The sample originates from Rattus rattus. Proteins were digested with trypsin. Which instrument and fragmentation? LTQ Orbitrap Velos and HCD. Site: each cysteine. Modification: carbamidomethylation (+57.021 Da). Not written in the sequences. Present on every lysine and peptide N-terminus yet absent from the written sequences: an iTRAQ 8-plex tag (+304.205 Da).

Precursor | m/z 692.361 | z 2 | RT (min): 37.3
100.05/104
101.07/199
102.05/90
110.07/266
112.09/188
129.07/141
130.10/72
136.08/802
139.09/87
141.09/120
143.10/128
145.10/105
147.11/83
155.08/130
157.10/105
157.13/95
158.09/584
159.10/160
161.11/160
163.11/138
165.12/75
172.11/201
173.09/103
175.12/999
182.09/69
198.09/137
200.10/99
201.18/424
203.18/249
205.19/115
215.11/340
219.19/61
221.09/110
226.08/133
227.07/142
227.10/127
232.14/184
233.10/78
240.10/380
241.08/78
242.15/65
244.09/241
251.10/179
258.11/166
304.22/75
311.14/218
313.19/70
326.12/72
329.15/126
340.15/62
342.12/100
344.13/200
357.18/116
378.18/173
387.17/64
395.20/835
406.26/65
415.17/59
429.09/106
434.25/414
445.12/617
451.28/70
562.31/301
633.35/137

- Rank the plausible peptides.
  #1 EQALQDYGR - near certain, 99%

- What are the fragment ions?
  175.12 -> y1 | 395.20 -> y3 | 136.08 -> Imm-Y | 158.09 -> y1-17 | 434.25 -> b1 | 215.11 -> y2-17 | 562.31 -> b2 | 244.09 -> int(QD) | 311.14 -> y5-17^2 | 172.11 -> int(QA-28) | 101.07 -> Imm-Q | 112.09 -> Imm-R-17 | 232.14 -> y2 | 378.18 -> y3-17 | 633.35 -> b3 | 357.18 -> int(LQD) | 221.09 -> int(YG) | 200.10 -> int(QA) | 102.05 -> Imm-E | 313.19 -> int(QAL) | 406.26 -> a1 | 242.15 -> int(LQ)

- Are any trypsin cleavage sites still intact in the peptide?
  Zero.

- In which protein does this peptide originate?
  Bridging integrator 3 (Bin3, Q68FW8, Rattus norvegicus), residues 129 to 137.